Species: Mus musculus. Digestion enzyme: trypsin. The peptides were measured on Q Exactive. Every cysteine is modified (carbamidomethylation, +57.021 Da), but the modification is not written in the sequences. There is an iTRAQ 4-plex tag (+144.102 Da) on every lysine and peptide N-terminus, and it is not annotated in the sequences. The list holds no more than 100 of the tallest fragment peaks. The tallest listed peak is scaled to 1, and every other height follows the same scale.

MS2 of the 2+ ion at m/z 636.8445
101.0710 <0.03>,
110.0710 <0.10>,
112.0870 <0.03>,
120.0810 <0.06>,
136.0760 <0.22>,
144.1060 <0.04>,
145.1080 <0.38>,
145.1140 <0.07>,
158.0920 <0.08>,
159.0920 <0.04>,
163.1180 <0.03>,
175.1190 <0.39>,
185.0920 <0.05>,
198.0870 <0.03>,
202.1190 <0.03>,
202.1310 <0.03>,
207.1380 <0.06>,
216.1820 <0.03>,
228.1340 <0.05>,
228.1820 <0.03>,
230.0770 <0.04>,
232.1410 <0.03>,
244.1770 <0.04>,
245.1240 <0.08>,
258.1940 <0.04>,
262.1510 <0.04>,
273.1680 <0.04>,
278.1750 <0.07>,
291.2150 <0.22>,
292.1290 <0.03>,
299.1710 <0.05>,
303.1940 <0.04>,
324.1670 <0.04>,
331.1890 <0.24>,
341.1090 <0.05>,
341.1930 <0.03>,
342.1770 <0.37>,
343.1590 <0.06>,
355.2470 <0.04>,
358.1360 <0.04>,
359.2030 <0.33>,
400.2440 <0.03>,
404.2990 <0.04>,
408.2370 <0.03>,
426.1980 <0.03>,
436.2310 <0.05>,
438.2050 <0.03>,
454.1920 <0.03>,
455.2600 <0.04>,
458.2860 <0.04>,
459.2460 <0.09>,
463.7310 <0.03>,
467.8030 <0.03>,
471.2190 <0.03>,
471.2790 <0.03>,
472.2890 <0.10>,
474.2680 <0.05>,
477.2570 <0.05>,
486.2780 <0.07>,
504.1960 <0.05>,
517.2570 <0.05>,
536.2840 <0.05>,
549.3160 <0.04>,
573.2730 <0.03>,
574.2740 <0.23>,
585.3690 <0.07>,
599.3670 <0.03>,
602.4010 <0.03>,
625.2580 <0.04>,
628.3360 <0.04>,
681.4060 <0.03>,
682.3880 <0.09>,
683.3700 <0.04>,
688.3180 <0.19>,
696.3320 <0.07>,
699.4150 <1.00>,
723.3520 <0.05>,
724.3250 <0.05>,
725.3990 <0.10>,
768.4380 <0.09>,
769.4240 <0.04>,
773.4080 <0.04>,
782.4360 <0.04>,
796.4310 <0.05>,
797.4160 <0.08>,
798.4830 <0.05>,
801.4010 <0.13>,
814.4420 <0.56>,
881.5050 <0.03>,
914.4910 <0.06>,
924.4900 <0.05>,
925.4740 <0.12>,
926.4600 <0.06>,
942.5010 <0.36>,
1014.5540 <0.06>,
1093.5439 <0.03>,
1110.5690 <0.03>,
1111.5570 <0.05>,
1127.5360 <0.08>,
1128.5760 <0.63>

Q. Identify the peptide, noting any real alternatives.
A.
#1 WQN(deam)NLLPSR, 0.99

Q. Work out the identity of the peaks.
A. 699.4150 y6; 814.4420 y7; 175.1190 y1; 145.1080 cleaved tag; 342.1770 y3-NH3; 942.5010 y8; 359.2030 y3; 331.1890 b1; 574.2740 b3; 688.3180 b4; 801.4010 b5; 925.4740 y8-NH3; 472.2890 y4; 459.2460 b2; 682.3880 y6-NH3; 158.0920 y1-NH3; 797.4160 y7-NH3; 245.1240 y2-NH3; 585.3690 y5; 343.1590 internal N(deam)NL; 914.4910 b6; 796.4310 y7-H2O; 185.0920 internal PS; 228.1340 y4-NH3++; 924.4900 y8-H2O; 303.1940 a1; 159.0920 immonium W; 455.2600 y4-NH3; 773.4080 a5; 230.0770 internal N(deam)N; 628.3360 prec-NH3++; 262.1510 y2; 358.1360 internal QN(deam)N; 101.0710 immonium Q; 112.0870 immonium R-NH3; 681.4060 y6-H2O; 471.2190 internal QN(deam)NL; 341.1930 y3-H2O